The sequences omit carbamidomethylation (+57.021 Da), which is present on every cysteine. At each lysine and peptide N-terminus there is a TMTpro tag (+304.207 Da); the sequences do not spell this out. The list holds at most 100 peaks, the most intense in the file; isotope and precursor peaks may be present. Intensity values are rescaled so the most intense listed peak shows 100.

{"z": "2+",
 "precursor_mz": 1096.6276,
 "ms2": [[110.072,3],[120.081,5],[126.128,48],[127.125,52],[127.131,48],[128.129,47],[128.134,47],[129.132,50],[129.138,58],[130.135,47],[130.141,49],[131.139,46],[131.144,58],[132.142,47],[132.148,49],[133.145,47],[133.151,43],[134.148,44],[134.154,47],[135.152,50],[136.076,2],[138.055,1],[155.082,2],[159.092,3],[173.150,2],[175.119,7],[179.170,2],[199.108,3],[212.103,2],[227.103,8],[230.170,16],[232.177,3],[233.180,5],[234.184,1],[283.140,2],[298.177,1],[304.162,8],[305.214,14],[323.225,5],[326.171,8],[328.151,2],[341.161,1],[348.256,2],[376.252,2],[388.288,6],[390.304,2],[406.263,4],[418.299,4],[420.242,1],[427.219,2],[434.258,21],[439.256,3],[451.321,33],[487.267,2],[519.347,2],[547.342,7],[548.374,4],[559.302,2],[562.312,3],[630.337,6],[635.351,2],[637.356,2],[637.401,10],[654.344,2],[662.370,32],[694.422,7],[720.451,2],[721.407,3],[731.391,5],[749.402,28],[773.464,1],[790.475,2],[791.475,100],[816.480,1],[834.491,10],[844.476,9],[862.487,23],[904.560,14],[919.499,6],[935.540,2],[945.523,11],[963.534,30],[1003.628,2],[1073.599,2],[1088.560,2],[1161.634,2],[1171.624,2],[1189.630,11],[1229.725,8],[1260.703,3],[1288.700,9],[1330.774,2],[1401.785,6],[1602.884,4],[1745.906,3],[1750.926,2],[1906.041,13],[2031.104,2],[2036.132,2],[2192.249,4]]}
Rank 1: ELDSITPEVLPGWK
Match probability: 0.99
Monoisotopic mass: 2191.2386 Da; Matched intensity: 90%; Bond coverage: 12 of 13; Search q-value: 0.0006; Protein's organism: Homo sapiens; Observed mass: 2191.241 Da; Order taken from the database: P7-E8
Ions assigned: 791.475 y4, 129.138 reporter, 131.144 reporter, 127.125 reporter, 135.152 reporter, 129.132 reporter, 130.141 reporter, 132.148 reporter, 126.128 reporter, 127.131 reporter, 133.145 reporter, 128.129 reporter, 134.154 reporter, 130.135 reporter, 132.142 reporter, 128.134 reporter, 131.139 reporter, 134.148 reporter, 133.151 reporter, 451.321 y1, 662.370 b3, 963.534 b6, 749.402 b4, 862.487 b5, 434.258 b1, 904.560 y5, 305.214 whole tag, 1189.630 b8, 945.523 b6-H2O, 834.491 a5, 637.401 y2, 844.476 b5-H2O, 1288.700 b9, 1229.725 y8, 326.171 int PEV, 227.103 int PE, 547.342 b2, 694.422 y3, 1401.785 b10, 731.391 b4-H2O, 406.263 a1, 2192.249 precursor, 159.092 imm W, 721.407 a4, 199.108 int TP, 439.256 int PEVL, 1260.703 a9, 1003.628 y6, 427.219 int TPEV, 328.151 int TPE, 1330.774 y9, 935.540 a6, 1161.634 a8, 519.347 a2, 155.082 int PG, 1171.624 b8-H2O, 341.161 int PGW, 773.464 y4-H2O

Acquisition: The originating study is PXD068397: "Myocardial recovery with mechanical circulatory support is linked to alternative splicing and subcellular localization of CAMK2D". In terms of species, the sample is from Homo sapiens. Proteins were subjected to digestion with trypsin. Spectra were acquired on Q Exactive HF-X. Charge deconvolution was applied to those fragments whose charge was readable.